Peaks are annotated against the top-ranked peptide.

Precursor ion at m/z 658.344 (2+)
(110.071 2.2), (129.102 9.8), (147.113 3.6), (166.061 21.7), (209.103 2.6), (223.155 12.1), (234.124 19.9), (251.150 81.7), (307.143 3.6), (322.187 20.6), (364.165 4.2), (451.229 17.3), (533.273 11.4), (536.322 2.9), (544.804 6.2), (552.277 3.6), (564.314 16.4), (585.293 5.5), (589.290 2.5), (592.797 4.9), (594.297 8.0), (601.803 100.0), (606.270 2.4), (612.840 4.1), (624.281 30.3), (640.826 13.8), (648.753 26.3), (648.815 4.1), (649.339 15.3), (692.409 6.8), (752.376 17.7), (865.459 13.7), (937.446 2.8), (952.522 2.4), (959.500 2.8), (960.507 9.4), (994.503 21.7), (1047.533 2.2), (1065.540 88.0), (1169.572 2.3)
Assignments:
147.113,y1+ +K
307.143,y2+ +C(cam)
364.165,y3+ +G
624.281,y5+ +PY
752.376,y6+ +K
865.459,y7+ +I
994.503,y8+ +E
1065.540,y9+ +A
533.273,y9++
601.803,y10++ +H
251.150,b2+ +IH
322.187,b3+ +A
451.229,b4+ +E
564.314,b5+ +I
692.409,b6+ +K
952.522,b8+ +PY
1169.572,b10+ +GC(cam)
585.293,b10++
129.102,y1-H2O+
1047.533,y9-H2O+
592.797,y10-H2O++
223.155,a2+
536.322,a5+
649.339,precursor-H2O++
209.103,int. HA
110.071,immonium H
Proposed peptides: {"IHAEIKPYGC(cam)K": "very strong, 99%"}
Intensity explained: 80% | Cleavages seen: 9 of 10

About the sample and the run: Experimental condition: run type: standard. Frag. method: HCD. No biological sample was used; the peptides were synthesised.